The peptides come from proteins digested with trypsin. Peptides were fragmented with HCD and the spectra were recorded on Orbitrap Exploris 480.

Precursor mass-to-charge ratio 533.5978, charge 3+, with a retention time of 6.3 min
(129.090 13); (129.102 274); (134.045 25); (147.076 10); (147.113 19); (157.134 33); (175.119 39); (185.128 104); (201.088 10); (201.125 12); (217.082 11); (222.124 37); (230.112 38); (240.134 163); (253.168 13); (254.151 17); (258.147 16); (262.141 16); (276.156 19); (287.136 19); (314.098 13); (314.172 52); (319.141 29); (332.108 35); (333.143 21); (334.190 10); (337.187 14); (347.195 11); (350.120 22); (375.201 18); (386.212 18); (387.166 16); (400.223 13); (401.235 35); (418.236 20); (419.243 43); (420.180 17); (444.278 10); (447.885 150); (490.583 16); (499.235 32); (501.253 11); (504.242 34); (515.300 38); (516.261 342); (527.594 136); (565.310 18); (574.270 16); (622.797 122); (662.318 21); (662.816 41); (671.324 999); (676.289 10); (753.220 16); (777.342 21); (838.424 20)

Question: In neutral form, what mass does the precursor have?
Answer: The m/z less the proton mass (1.00728), all multiplied by 3, is 1597.772 Da.

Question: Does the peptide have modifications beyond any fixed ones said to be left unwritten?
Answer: No, nothing to report.

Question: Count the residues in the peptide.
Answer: 14 residues.

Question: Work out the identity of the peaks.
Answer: y(1) +R = 175.119, y(3) +AE = 375.201, y(4) +E = 504.242, y(6) +GD = 676.289, y(7) +T = 777.342, y(10)²⁺ +RVD = 574.270, y(11)²⁺ +P = 622.797, y(12)²⁺ +P = 671.324, y(12)³⁺ = 447.885, y(13)³⁺ +K = 490.583, b(2) +EK = 258.147, y(2)-NH3 = 287.136, y(12)-H2O²⁺ = 662.318, y(12)-NH3²⁺ = 662.816, b(2)-H2O = 240.134, b(3)-H2O = 337.187, parent-H2O³⁺ = 527.594, EA internal = 201.088, DT internal = 217.082, PPRVD internal = 565.310

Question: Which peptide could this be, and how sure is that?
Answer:
#1 EKPPRVDTGDEAER (prob. 0.99)